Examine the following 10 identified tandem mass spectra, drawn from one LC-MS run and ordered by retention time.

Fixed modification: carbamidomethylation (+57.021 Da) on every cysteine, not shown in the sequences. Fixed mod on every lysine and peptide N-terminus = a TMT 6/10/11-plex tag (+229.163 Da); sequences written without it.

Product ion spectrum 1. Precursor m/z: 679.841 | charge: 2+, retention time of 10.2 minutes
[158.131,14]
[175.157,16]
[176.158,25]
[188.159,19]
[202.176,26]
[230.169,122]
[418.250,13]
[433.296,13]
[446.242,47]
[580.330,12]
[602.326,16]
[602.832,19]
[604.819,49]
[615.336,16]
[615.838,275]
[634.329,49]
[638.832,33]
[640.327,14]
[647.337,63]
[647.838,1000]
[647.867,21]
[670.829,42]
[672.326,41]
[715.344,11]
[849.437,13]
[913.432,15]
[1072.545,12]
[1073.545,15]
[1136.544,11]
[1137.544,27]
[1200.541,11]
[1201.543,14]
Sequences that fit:
1) TDGM(+15.99)EM(+15.99)GK, 0.90
Backbone bonds with an ion: 3 of 7 | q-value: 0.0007 | Observed mass: 1357.667 Da | Order not fixed by the main ion series: T1-D2, G3-E5, G7-K8
Marked peaks: 647.838 precursor-CH4SO++, 230.169 cleaved tag, 446.242 b2, 670.829 precursor-H2O++, 913.432 y6, 433.296 y2, 418.250 a2, 849.437 y6-CH4SO, 580.330 y3, 715.344 b5-CH4SO

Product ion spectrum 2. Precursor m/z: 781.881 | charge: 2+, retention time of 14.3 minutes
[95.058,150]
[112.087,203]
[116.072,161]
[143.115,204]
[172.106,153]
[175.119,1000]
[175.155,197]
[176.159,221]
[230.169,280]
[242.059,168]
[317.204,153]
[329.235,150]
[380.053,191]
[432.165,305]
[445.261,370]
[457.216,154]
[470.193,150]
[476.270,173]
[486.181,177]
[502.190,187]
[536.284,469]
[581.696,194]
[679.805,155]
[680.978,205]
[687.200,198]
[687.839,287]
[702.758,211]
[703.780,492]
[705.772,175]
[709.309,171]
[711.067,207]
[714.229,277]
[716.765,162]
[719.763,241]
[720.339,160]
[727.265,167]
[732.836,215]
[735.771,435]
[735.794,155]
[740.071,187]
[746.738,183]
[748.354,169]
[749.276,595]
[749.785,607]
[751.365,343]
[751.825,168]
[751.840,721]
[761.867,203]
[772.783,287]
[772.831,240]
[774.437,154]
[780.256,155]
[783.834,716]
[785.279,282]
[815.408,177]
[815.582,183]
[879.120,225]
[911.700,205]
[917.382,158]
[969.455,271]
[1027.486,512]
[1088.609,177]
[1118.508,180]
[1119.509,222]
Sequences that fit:
1) SQPGSEPDTPYR, 0.90
Backbone bonds with an ion: 5 of 11 | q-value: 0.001 | Observed mass: 1561.747 Da | Order not fixed by the main ion series: P3-E6, P7-D8, T9-Y11
Marked peaks: 175.119 y1, 1027.486 b8, 536.284 y4, 445.261 b2, 230.169 cleaved tag, 1119.509 y10 13C, 112.087 imm. R-NH3, 1118.508 y10, 815.408 b6, 748.354 y6, 317.204 b1

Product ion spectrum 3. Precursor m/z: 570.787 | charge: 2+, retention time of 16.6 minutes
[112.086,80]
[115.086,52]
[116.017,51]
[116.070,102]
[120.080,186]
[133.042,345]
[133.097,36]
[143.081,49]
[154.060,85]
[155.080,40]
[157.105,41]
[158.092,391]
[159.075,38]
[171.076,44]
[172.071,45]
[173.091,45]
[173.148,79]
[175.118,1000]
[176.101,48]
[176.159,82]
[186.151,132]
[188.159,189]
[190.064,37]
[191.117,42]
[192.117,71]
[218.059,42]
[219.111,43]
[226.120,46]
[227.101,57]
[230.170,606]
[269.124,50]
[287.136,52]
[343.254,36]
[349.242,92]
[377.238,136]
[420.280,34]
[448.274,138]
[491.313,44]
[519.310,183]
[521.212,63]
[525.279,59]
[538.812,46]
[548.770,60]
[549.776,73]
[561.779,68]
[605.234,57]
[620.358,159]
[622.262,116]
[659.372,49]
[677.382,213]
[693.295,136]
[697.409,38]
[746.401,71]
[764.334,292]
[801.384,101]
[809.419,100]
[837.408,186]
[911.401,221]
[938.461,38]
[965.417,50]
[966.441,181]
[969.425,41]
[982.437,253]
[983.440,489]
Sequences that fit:
1) FAATGCER, 0.99
Backbone bonds with an ion: 7 of 7 | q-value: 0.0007 | Observed mass: 1139.559 Da | Order not fixed by the main ion series: none
Marked peaks: 175.118 y1, 230.170 cleaved tag, 158.092 y1-NH3, 133.042 imm. C(cam), 764.334 y7, 677.382 b5, 837.408 b6, 120.080 imm. F, 519.310 b3, 966.441 b7, 620.358 b4, 448.274 b2, 693.295 y6, 377.238 b1, 622.262 y5, 809.419 a6, 349.242 a1, 112.086 imm. R-NH3, 561.779 precursor-H2O++, 521.212 y4, 605.234 y5-NH3, 287.136 y2-NH3, 115.086 internal-AA-CO, 143.081 internal-AA, 659.372 b5-H2O, 173.091 internal-AT, 491.313 a3, 218.059 internal-GC, 155.080 internal-AT-H2O, 159.075 internal-TG, 938.461 a7, 190.064 internal-GC-CO, 420.280 a2

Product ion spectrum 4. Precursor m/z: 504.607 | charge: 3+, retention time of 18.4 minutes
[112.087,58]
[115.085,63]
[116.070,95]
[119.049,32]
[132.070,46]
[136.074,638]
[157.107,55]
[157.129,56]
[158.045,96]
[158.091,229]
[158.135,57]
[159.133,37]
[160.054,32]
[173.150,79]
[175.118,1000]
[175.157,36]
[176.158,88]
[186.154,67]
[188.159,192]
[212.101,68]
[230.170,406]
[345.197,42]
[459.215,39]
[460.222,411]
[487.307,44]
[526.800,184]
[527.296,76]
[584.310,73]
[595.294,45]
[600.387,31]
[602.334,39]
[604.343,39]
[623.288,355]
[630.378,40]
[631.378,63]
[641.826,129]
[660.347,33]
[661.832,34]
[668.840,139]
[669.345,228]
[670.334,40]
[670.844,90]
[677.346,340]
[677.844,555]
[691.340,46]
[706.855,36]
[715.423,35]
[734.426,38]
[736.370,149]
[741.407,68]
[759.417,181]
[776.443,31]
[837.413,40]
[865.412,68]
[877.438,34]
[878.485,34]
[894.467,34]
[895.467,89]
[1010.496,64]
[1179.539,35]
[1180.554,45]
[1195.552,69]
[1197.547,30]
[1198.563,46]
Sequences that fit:
1) DDYIEKDR, 0.99
Backbone bonds with an ion: 6 of 7 | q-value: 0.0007 | Observed mass: 1510.799 Da | Order not fixed by the main ion series: K6-D7
Marked peaks: 175.118 y1, 136.074 imm. Y, 460.222 b2, 230.170 cleaved tag, 623.288 b3, 158.091 y1-NH3, 669.345 b7++, 526.800 y6++, 759.417 y4-NH3, 736.370 b4, 584.310 y7++, 865.412 b5, 112.087 imm. R-NH3, 157.107 y1-H2O, 595.294 a3, 487.307 internal-EK, 345.197 b1, 630.378 y3-NH3, 837.413 a5, 602.334 internal-EKD, 660.347 b7-H2O++, 600.387 internal-IEK, 776.443 y4

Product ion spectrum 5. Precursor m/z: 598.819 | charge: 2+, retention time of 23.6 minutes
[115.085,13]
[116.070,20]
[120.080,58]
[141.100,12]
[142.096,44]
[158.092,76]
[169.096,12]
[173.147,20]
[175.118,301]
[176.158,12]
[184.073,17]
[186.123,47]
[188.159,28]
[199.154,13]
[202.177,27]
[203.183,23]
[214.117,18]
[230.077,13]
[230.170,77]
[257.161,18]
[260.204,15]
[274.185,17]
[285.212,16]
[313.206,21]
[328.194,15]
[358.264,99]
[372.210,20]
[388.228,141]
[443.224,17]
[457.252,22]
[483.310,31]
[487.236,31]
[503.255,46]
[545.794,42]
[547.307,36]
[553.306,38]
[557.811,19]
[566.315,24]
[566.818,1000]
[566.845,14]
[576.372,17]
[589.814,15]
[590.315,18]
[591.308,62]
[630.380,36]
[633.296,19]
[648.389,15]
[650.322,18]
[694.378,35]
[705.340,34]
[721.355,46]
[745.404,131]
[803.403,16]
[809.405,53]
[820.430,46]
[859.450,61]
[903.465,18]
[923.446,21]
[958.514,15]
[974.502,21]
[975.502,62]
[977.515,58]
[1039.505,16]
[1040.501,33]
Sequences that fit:
1) M(+15.99)VAFDNVR, 0.99
Backbone bonds with an ion: 7 of 7 | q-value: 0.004 | Observed mass: 1195.623 Da | Order not fixed by the main ion series: none
Marked peaks: 566.818 precursor-CH4SO++, 175.118 y1, 388.228 y3, 745.404 b5-CH4SO, 230.170 cleaved tag, 158.092 y1-NH3, 859.450 b6-CH4SO, 120.080 imm. F, 809.405 b5, 721.355 y6, 820.430 y7, 503.255 y4, 630.380 b4-CH4SO, 547.307 b3, 694.378 b4, 483.310 b3-CH4SO, 923.446 b6, 633.296 y5-NH3, 257.161 y2-NH3, 650.322 y5, 590.315 precursor-H2O++ 13C, 274.185 y2, 803.403 y7-NH3, 589.814 precursor-H2O++, 958.514 b7-CH4SO

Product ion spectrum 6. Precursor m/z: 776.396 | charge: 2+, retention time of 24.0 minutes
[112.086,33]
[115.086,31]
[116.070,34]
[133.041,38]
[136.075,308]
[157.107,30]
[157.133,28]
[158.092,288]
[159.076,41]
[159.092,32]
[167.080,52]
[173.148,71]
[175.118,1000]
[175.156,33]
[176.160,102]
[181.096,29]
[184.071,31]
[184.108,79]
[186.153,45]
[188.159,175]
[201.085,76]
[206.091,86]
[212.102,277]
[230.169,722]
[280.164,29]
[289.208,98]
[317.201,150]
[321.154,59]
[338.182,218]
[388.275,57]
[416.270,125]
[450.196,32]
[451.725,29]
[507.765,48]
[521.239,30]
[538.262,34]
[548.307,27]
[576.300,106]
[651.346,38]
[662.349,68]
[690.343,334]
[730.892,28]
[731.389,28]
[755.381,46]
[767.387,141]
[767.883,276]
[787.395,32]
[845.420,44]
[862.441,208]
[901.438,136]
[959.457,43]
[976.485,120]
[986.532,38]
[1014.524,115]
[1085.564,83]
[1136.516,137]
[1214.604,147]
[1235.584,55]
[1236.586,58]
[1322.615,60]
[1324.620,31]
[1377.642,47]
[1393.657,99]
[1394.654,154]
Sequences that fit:
1) SVCNPNLAEYR, 0.99
Backbone bonds with an ion: 10 of 10 | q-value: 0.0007 | Observed mass: 1550.777 Da | Order not fixed by the main ion series: none
Marked peaks: 175.118 y1, 230.169 cleaved tag, 690.343 b4, 136.075 imm. Y, 158.092 y1-NH3, 212.102 internal-NP, 767.883 precursor-NH3++, 338.182 y2, 862.441 y7, 317.201 b1, 1214.604 b9, 767.387 precursor-H2O++, 1136.516 y9, 901.438 b6, 416.270 b2, 976.485 y8, 1014.524 b7, 576.300 b3, 289.208 a1, 1085.564 b8, 184.108 internal-NP-CO, 201.085 internal-AE, 662.349 a4, 321.154 y2-NH3, 1236.586 y10 13C, 388.275 a2, 1235.584 y10, 845.420 y7-NH3, 959.457 y8-NH3, 651.346 y5, 986.532 a7, 133.041 imm. C(cam), 538.262 y4, 112.086 imm. R-NH3, 787.395 b5, 450.196 y3-NH3, 157.107 y1-H2O, 521.239 y4-NH3, 548.307 a3

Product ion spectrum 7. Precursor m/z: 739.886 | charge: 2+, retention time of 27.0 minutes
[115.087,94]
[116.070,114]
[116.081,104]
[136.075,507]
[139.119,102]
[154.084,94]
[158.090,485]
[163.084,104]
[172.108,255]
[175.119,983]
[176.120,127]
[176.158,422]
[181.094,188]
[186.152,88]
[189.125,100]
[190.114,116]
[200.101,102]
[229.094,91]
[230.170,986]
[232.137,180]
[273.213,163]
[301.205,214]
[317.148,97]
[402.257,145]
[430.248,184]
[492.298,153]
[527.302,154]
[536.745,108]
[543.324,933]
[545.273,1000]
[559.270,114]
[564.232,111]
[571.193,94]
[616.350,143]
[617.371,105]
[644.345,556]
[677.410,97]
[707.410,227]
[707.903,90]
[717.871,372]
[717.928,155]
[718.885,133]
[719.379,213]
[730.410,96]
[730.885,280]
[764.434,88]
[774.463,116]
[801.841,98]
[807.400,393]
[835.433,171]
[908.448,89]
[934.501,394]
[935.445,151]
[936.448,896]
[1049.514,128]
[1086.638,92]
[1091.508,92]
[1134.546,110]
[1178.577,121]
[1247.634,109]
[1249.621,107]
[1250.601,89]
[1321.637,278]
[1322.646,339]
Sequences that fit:
1) AEDVYEPTIGR, 0.99
Backbone bonds with an ion: 9 of 10 | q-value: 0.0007 | Observed mass: 1477.757 Da | Order not fixed by the main ion series: P7-T8
Marked peaks: 545.273 b3, 230.170 cleaved tag, 175.119 y1, 543.324 y5, 936.448 b6, 644.345 b4, 136.075 imm. Y, 158.090 y1-NH3, 934.501 y8, 807.400 b5, 730.885 precursor-H2O++, 301.205 b1, 430.248 b2, 232.137 y2, 835.433 y7, 273.213 a1, 402.257 a2, 616.350 a4, 1049.514 y9, 176.120 y1 13C, 1178.577 y10, 1134.546 b8, 1247.634 b9, 908.448 a6

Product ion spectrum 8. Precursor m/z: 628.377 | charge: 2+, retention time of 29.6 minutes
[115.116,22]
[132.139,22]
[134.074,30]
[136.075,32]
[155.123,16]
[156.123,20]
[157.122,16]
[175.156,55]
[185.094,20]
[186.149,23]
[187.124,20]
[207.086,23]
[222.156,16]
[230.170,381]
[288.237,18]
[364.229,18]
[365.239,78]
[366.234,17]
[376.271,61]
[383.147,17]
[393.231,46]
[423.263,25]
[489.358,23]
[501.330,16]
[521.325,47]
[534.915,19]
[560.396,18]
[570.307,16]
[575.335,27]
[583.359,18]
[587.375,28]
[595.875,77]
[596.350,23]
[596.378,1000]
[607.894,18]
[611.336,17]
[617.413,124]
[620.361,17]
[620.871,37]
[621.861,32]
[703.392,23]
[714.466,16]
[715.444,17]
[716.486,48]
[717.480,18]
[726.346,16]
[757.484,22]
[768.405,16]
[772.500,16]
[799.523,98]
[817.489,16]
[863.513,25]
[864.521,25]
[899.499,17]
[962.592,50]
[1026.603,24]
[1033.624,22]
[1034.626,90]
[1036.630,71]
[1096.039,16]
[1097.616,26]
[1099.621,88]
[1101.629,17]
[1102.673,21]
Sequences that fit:
1) YM(+15.99)VGALK, 0.90
Backbone bonds with an ion: 6 of 6 | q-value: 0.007 | Observed mass: 1254.739 Da | Order not fixed by the main ion series: none
Marked peaks: 596.378 precursor-CH4SO++, 230.170 cleaved tag, 617.413 y4, 799.523 y6-CH4SO, 365.239 a1, 376.271 y1, 716.486 y5, 393.231 b1, 136.075 imm. Y, 575.335 b3-CH4SO, 864.521 y6 13C, 863.513 y6, 703.392 b5-CH4SO, 489.358 y2, 560.396 y3, 611.336 a3

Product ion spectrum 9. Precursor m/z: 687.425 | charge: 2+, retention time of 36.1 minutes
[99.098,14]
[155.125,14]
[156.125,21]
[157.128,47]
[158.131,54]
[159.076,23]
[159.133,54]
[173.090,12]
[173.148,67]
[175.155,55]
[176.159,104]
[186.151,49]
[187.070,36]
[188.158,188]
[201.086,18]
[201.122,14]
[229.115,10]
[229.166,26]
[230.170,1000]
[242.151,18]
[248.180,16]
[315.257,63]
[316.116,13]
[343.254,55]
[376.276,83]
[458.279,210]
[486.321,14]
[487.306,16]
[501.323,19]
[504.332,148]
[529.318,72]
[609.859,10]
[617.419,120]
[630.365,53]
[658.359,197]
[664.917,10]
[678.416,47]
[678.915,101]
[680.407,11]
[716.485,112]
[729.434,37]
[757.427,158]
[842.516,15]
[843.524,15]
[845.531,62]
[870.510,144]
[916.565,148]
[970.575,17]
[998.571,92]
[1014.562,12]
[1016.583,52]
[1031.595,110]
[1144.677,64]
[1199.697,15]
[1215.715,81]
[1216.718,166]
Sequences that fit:
1) LDAEVLQK, 0.99
Backbone bonds with an ion: 7 of 7 | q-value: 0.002 | Observed mass: 1372.835 Da | Order not fixed by the main ion series: none
Marked peaks: 230.170 cleaved tag, 458.279 b2, 658.359 b4, 757.427 b5, 504.332 y2, 916.565 y6, 870.510 b6, 617.419 y3, 716.485 y4, 1031.595 y7, 678.915 precursor-NH3++, 998.571 b7, 376.276 y1, 529.318 b3, 315.257 a1, 845.531 y5, 343.254 b1, 630.365 a4, 678.416 precursor-H2O++, 729.434 a5, 187.070 internal-DA, 159.076 internal-DA-CO, 501.323 a3, 201.086 internal-AE, 242.151 internal-LQ, 970.575 a7, 487.306 y2-NH3, 843.524 a6 13C, 842.516 a6, 486.321 y2-H2O, 316.116 internal-DAE, 1014.562 y7-NH3, 173.090 internal-AE-CO

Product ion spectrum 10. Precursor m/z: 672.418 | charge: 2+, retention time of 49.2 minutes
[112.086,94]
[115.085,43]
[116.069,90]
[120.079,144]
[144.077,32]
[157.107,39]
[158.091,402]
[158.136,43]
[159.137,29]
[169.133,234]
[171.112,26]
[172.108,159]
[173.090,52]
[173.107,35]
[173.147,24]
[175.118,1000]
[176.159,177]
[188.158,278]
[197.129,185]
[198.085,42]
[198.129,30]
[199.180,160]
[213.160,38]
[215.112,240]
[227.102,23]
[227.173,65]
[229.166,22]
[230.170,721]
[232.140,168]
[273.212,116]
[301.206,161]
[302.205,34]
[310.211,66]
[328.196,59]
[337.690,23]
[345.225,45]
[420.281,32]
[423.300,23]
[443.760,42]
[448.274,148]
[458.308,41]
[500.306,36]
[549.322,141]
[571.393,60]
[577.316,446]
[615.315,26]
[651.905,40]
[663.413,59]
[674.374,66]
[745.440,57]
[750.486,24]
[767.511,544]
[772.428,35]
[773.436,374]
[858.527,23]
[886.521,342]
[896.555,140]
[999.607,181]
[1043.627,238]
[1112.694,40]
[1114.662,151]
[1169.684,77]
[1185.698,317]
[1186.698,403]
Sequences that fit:
1) AFEPVLIIGR, 0.99
Backbone bonds with an ion: 9 of 9 | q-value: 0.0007 | Observed mass: 1342.821 Da | Order not fixed by the main ion series: none
Marked peaks: 175.118 y1, 230.170 cleaved tag, 767.511 y7, 577.316 b3, 158.091 y1-NH3, 773.436 b5, 886.521 b6, 215.112 y2-NH3, 1043.627 y9, 169.133 internal-PV-CO, 197.129 internal-PV, 999.607 b7, 232.140 y2, 301.206 b1, 199.180 internal-LI-CO, 448.274 b2, 120.079 imm. F, 549.322 a3, 896.555 y8, 273.212 a1, 112.086 imm. R-NH3, 310.211 internal-PVL, 674.374 b4, 227.173 internal-LI, 571.393 y5, 328.196 y3-NH3, 663.413 precursor-H2O++, 745.440 a5, 345.225 y3, 458.308 y4, 1112.694 b8, 157.107 y1-H2O, 213.160 internal-VL, 420.281 a2, 171.112 internal-IG, 750.486 y7-NH3, 858.527 a6, 227.102 internal-EP

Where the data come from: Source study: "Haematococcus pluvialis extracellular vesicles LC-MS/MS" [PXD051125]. The sample: organism: Haematococcus pluvialis; material: extracellular vesicles from culture medium; treatment: high light (350 µmol/m2/s) and sodium acetate (45 mM) stress; extract: exosome protein extraction kit, tryptic peptides; method: TMT labelling, HPLC fractionation, LC-MS/MS. The digestion used trypsin.